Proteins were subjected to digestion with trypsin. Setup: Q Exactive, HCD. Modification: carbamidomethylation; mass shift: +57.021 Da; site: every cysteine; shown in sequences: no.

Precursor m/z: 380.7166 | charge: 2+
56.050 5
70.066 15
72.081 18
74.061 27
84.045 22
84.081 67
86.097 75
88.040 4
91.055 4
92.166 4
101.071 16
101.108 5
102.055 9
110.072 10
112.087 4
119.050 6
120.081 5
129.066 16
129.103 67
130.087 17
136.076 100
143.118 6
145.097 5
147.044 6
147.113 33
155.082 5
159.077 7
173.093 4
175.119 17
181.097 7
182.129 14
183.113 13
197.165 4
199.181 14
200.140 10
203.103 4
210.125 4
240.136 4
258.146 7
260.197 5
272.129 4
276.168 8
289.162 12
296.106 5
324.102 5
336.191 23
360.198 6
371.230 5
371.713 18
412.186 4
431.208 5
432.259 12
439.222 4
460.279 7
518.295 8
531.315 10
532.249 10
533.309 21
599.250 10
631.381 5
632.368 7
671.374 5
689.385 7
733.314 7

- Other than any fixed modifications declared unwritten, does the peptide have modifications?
  Negative.

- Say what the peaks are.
  147.113 y1; 260.197 y2; 460.279 y4; 531.315 y5; 632.368 y6; 689.385 y7; 129.066 b2; 129.103 y1-H2O; 130.087 y1-NH3; 671.374 y7-H2O; 336.191 y7-H2O^2; 412.186 b5-H2O; 101.071 a2; 371.713 parent-H2O^2; 74.061 Imm-T; 84.045 Imm-E-H2O; 84.081 Imm-K-NH3; 86.097 Imm-L/I; 101.108 Imm-K; 102.055 Imm-E

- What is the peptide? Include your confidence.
  AGTAEAIK
Confidence in the match: 0.99